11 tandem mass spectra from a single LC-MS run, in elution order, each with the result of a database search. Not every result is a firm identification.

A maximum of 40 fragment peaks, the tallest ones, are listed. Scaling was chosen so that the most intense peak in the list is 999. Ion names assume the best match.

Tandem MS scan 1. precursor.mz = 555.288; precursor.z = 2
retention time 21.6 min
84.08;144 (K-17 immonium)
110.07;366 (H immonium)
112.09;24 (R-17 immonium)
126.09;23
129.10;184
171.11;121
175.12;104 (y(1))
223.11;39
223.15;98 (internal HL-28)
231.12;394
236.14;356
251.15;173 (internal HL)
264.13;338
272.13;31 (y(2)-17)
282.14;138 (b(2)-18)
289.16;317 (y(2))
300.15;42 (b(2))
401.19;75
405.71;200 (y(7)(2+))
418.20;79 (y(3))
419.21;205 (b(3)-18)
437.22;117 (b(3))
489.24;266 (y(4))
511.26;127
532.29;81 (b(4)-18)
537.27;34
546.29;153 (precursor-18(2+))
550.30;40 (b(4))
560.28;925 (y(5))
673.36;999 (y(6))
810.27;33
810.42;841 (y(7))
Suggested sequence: [Acetyl]-EKHLAAENR (75%); alternatively EK[Acetyl]HLAAENR (10%)
Same sequence; the site is what is uncertain.

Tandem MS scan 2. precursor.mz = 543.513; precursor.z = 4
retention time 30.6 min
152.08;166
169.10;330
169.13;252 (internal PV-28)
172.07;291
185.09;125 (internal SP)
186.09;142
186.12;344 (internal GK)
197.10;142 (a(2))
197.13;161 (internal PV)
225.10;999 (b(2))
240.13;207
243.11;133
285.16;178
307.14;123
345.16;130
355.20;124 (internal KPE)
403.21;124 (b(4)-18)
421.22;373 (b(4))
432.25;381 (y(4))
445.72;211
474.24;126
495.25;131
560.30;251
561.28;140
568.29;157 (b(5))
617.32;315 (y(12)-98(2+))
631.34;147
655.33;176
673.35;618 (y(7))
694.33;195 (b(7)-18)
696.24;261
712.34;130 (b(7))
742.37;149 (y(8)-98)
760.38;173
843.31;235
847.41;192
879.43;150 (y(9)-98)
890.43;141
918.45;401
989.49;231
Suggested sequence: HSPVFSGKPEKHS[Phospho]PGSPSTK (75%)

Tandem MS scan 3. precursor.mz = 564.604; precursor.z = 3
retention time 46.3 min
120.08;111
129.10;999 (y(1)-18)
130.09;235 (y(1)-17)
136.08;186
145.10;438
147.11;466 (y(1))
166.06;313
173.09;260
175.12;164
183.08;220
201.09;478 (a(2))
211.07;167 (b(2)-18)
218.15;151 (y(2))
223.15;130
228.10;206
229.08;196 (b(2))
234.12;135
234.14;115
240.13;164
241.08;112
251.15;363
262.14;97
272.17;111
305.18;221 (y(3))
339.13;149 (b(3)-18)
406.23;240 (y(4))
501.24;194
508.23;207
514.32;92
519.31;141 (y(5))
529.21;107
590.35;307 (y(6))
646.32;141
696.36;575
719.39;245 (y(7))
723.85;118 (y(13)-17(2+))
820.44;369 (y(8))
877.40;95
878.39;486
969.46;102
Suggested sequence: [Delta:H(2)C(2)]-DSQEEEKTEALTSAK (85%)
Mods: an acetaldehyde adduct on the N-terminus

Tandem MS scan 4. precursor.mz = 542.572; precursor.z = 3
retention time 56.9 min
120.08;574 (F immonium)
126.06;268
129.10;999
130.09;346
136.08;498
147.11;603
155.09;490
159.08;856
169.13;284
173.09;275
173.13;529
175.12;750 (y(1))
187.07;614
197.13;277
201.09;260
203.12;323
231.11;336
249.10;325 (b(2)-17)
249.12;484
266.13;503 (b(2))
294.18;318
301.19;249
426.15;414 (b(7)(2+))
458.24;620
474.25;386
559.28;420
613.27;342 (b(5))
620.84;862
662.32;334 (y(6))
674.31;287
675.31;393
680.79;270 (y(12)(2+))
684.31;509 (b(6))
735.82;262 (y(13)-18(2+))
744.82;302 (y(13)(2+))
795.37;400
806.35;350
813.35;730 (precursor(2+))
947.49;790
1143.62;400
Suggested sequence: HQAFEAELSANQSR and a calcium ion in place of two protons (+37.947 Da), position not fixed by the fragments (90%)
Source protein: Spectrin alpha chain, non-erythrocytic 1 (Sptan1, P16546)

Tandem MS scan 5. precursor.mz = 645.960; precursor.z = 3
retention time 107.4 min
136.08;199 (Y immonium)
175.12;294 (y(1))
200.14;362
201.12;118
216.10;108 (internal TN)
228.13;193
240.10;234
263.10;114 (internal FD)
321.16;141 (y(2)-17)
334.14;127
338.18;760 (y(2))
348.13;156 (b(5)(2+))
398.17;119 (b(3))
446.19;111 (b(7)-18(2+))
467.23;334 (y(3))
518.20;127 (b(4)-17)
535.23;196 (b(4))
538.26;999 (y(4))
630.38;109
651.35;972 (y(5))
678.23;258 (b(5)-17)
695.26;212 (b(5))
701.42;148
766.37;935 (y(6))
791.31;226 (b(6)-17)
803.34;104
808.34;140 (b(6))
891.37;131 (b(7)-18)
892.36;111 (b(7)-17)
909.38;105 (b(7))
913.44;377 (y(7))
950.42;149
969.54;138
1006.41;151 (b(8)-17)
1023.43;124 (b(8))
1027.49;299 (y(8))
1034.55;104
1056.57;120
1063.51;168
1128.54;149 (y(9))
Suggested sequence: [Delta:H(2)C(2)]-QNEHC[Carbamidomethyl]LTNFDLAEYR (85%)
Mods: an acetaldehyde adduct on the N-terminus and carbamidomethylation on C5
Source protein: Unconventional myosin-Va (Myo5a, Q99104)

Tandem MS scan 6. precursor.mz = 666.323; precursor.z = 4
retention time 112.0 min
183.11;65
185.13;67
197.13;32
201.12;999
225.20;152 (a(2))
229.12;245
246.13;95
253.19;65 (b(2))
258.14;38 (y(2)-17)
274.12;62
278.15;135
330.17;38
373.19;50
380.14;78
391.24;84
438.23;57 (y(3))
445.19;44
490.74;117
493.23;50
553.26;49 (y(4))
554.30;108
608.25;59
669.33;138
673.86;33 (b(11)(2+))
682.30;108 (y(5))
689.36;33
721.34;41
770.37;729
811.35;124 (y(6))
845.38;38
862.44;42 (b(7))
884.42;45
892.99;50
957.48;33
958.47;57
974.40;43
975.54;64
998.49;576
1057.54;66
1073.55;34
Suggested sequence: [Delta:H(2)C(2)]-LLTQHENIKNEIDNYEEDYQK (40%)

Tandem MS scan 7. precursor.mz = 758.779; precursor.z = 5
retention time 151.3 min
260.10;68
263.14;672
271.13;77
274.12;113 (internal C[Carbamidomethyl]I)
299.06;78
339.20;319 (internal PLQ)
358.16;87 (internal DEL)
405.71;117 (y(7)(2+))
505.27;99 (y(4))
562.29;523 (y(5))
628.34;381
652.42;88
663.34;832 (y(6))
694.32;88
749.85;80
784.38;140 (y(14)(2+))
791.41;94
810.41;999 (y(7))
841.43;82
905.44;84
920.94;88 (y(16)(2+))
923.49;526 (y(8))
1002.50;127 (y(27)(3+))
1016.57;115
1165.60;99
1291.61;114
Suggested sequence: TAPLQC[Carbamidomethyl]ISMAEGHTKPILC[Carbamidomethyl]LDATDELLFTGSKDR picked at isotope +1 (90%)
Mods: carbamidomethylation on C6 and carbamidomethylation on C19
Molecular formula: C162H266N44O54S3
Source protein: Kinesin-like protein KIF21B (Kif21b, Q9QXL1)

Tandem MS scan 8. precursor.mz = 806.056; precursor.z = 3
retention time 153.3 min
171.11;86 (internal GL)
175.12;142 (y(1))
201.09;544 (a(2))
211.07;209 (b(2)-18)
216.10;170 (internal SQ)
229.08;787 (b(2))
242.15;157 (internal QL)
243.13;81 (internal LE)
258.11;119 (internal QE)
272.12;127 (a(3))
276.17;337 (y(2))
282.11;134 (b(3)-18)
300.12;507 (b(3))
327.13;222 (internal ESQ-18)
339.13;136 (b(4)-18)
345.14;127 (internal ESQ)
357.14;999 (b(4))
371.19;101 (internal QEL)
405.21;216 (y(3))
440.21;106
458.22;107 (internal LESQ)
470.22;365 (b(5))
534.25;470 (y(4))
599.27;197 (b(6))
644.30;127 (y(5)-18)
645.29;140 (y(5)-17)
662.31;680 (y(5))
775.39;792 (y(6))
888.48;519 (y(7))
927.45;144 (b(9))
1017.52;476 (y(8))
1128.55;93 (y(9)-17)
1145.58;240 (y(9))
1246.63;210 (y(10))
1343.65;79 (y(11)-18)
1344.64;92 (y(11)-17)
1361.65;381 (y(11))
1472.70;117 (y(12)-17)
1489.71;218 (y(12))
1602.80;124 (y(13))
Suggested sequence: [Acetyl]-DAAGLESQLQDTQELLQEETR (85%)
Mods: acetylation on the N-terminus
Molecular formula: C99H162N28O42
Source protein: Myosin-10 (Myh10, Q61879)

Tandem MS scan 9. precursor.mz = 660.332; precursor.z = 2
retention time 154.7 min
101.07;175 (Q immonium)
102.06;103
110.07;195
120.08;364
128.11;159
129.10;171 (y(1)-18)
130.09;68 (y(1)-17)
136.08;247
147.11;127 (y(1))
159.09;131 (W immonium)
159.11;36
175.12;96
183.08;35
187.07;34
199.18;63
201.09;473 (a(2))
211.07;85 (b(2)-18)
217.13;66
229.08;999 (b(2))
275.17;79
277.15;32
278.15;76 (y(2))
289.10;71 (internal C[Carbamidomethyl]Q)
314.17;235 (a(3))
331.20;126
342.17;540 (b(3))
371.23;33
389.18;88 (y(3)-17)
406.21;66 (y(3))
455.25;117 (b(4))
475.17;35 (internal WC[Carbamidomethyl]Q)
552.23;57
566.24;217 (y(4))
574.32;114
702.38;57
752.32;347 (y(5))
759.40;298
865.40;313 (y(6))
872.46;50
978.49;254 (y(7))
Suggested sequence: [Acetyl]-DALLLWC[Carbamidomethyl]QMK (80%)

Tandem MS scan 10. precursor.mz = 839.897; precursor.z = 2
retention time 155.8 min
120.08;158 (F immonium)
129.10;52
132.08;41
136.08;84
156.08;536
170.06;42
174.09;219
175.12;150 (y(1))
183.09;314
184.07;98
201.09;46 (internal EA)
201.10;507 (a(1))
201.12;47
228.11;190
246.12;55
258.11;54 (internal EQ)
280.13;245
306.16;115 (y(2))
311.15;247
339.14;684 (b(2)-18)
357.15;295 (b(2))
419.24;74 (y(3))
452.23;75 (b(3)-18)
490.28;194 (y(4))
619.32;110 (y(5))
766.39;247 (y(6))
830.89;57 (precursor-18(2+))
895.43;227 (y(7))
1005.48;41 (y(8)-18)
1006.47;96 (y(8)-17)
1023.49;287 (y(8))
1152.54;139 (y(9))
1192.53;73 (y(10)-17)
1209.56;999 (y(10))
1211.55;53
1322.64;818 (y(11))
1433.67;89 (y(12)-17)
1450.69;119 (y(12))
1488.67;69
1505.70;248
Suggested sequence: [Acetyl]-WQIGEQEFEALMR (85%)
Mods: acetylation on the N-terminus
Molecular formula: C75H111N19O23S
Source protein: Alpha-adducin (Add1, Q9QYC0)

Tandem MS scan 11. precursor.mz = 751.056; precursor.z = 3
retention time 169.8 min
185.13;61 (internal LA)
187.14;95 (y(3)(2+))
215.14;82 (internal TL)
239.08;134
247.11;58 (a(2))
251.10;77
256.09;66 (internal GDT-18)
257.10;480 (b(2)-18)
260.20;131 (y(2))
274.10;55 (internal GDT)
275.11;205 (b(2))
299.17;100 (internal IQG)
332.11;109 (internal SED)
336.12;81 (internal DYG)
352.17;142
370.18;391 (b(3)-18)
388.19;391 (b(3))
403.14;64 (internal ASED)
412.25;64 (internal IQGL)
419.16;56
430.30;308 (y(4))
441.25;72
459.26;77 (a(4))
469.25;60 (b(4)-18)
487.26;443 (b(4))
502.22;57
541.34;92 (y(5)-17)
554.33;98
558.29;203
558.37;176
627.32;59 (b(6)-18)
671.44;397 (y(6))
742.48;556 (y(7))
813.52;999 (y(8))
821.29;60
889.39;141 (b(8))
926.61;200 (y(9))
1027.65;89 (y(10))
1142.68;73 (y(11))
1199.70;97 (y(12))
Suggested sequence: [Delta:H(2)C(2)]-M[Oxidation]TLVASEDYGDTLAAIQGLLK (90%)
Mods: an acetaldehyde adduct on the N-terminus and oxidation on M1
Source protein: Spectrin alpha chain, non-erythrocytic 1 (Sptan1, P16546)

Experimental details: The sample material stems from Mus musculus. Recorded for this sample: material: whole brain lysate immunoprecipitate; treatment: control IgG IP; extract: gel plug in-gel tryptic digest. For digestion, trypsin was used. The data come from Q Exactive Plus.